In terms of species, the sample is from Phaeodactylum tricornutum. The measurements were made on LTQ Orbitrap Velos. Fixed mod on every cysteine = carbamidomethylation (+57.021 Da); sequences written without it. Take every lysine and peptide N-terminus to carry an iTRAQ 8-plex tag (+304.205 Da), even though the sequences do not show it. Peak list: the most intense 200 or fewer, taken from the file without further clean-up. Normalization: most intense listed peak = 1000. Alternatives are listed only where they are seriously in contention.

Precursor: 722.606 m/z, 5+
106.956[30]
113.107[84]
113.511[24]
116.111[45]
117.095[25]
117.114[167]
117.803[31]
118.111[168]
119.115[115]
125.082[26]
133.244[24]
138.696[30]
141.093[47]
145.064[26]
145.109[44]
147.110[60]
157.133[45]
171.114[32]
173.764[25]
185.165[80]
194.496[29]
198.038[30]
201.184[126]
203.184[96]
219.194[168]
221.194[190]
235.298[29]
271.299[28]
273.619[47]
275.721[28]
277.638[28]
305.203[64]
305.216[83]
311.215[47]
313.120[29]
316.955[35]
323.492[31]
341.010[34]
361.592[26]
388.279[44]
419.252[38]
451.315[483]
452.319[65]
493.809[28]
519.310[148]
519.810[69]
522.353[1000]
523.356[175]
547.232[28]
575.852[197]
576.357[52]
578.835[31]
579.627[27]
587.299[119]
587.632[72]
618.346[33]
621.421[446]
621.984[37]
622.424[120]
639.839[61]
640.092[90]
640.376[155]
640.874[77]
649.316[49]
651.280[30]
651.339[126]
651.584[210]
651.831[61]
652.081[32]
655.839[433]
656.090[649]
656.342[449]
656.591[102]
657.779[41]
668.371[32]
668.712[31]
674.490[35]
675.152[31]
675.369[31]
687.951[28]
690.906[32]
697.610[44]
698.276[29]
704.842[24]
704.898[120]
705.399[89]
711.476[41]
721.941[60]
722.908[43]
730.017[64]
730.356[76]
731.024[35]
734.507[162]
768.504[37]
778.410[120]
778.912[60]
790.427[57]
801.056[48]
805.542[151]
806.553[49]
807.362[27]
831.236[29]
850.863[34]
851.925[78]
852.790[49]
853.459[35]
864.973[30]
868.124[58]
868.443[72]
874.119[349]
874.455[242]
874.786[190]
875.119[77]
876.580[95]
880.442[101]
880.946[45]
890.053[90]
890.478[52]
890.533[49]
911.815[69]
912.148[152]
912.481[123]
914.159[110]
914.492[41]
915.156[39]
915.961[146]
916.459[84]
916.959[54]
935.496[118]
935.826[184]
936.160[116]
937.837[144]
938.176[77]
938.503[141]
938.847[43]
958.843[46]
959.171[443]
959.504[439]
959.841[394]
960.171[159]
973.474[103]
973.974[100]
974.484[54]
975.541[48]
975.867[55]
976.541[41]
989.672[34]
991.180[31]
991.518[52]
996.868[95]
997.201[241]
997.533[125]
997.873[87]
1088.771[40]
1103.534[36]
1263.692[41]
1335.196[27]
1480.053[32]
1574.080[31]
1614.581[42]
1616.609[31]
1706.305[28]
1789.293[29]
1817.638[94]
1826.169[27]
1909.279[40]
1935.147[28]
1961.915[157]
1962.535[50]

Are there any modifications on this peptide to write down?
Yes, the following: oxidation on M8 and oxidation on M9.

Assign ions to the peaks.
  451.32 y1 +K
  522.35 y2 +A
  621.42 y3 +V
  311.22 y3(2+)
  734.51 y4 +L
  805.54 y5 +A
  876.58 y6 +A
  989.67 y7 +L
  711.48 y8(2+) +K
  768.50 y9(2+) +N
  890.05 y11(2+) +DQ
  419.25 b1 +N
  519.31 b4(2+) +GEK
  575.85 b5(2+) +I
  640.38 b6(2+) +E
  704.90 b7(2+) +E
  778.41 b8(2+) +M(ox)
  851.93 b9(2+) +M(ox)
  880.44 b10(2+) +G
  915.96 b11(2+) +A
  973.47 b12(2+) +D
  874.12 b15(3+) +QNK
  911.82 b16(3+) +L
  935.50 b17(3+) +A
  959.17 b18(3+) +A
  996.87 b19(3+) +L
  587.30 b3-H2O
  171.11 internal VA
  790.43 internal DQNK
  305.22 cleaved tag
  113.11 reporter ion
  116.11 reporter ion
  117.11 reporter ion
  118.11 reporter ion
  119.12 reporter ion
  452.32 y1 13C
  519.81 b4(2+) 13C
  523.36 y2 13C
  576.36 b5(2+) 13C
  622.42 y3 13C
  640.87 b6(2+) 13C
  705.40 b7(2+) 13C
  778.91 b8(2+) 13C
  806.55 y5 13C
  874.46 b15(3+) 13C
  874.79 b15(3+) 13C2
  875.12 b15(3+) 13C3
  880.95 b10(2+) 13C
  912.15 b16(3+) 13C
  912.48 b16(3+) 13C2
  916.46 b11(2+) 13C
  916.96 b11(2+) 13C2
  935.83 b17(3+) 13C
  936.16 b17(3+) 13C2
  959.50 b18(3+) 13C
  959.84 b18(3+) 13C2
  960.17 b18(3+) 13C3
  973.97 b12(2+) 13C
  974.48 b12(2+) 13C2
  997.20 b19(3+) 13C
  997.53 b19(3+) 13C2
  997.87 b19(3+) 13C3

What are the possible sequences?
NGEKIEEM(ox)M(ox)GADQNKLAALVAK
Confidence in the match: 99%